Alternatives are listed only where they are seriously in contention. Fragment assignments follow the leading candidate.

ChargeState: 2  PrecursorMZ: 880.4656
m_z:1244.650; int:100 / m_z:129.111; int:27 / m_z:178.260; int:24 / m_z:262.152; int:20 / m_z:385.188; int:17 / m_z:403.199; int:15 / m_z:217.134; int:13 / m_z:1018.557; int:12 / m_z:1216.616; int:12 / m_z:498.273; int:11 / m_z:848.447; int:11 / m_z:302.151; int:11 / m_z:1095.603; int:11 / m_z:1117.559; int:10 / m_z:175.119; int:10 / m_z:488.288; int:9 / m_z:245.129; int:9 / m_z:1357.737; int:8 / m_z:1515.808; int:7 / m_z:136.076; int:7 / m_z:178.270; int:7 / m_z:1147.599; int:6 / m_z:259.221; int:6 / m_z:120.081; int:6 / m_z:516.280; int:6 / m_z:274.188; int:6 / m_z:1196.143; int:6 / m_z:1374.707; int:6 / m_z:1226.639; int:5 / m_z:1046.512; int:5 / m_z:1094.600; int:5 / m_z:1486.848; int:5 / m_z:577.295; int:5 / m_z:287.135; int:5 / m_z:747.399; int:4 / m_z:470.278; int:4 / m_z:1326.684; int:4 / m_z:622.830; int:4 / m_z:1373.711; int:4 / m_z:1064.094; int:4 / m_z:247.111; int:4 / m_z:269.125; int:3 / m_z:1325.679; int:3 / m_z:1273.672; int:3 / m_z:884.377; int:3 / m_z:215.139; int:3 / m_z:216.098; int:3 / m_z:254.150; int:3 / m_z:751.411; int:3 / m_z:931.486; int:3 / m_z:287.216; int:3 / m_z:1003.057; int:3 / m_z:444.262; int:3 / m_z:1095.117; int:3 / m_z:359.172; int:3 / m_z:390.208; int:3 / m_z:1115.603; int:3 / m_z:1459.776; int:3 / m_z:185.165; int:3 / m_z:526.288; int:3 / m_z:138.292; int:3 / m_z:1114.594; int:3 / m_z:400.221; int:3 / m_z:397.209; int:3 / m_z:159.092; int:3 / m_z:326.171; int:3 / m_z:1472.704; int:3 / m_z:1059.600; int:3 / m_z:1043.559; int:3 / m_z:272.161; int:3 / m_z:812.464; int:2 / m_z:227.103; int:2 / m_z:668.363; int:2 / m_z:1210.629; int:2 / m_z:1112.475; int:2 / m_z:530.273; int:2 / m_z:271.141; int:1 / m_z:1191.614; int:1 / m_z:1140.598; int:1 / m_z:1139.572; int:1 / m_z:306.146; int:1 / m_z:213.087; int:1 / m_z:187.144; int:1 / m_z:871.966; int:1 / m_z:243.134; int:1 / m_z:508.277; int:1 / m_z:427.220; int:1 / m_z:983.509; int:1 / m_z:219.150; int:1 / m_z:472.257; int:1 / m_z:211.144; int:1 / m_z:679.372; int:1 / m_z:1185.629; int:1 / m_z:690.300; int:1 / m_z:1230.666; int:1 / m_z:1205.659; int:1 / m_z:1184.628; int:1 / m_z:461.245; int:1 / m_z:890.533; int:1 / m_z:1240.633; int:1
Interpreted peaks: y1 +R 175.119 | y2 +S 262.152 | y5 +SID 577.295 | y7 +GI 747.399 | y8 +T 848.447 | y10 +GI 1018.557 | y11 +E 1147.599 | y12 +P 1244.650 | y12++ 622.830 | y13 +L 1357.737 | y13++ 679.372 | y15 +GT 1515.808 | b2 +PF 245.129 | b3 +G 302.151 | b4 +T 403.199 | b5 +L 516.280 | y3-H2O 359.172 | y4-H2O 472.257 | y12-H2O 1226.639 | b4-H2O 385.188 | b5-H2O 498.273 | a2 217.134 | a5 488.288 | int TL-CO 187.144 | int LP 211.144 | int TL 215.139 | int PE 227.103 | int GTL-H2O 254.150 | int GTL 272.161 | int FGT 306.146 | int LPEG 397.209 | F immonium 120.081
Peptide: PFGTLPEGITGISIDSR, 0.99
PTMs: none
Molecular formula: C78H126N20O26
Theoretical neutral mass: 1758.9152 Da
Precursor error: +0.8 ppm
Share of listed intensity explained: 54%
Cleavages seen: 11 of 16
From protein: UDP-N-acetylmuramoyl-tripeptide--D-alanyl-D-alanine ligase (murF, Q2K6B7)
Taxon: Rhizobium etli
Observed mass: 1758.917 Da

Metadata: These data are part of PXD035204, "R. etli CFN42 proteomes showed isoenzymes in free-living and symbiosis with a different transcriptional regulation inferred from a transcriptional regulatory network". Source species: Rhizobium etli CFN 42. Comparative proteomics of Rhizobium etli CFN42 grown free-living for 6 h in ammonium-succinate minimal medium versus bacteroids isolated from Phaseolus vulgaris nodules at 18 days post-inoculation. Protein profiles were used to identify condition-specific isoenzymes and to infer transcriptional regulatory networks for each state. The sample: strain: CFN42; material: free-living cells; setting: free-living culture; time: 6 h growth; medium: minimal medium with ammonium chloride and succinate. The digestion used trypsin. Spectra were recorded on LTQ using HCD fragmentation.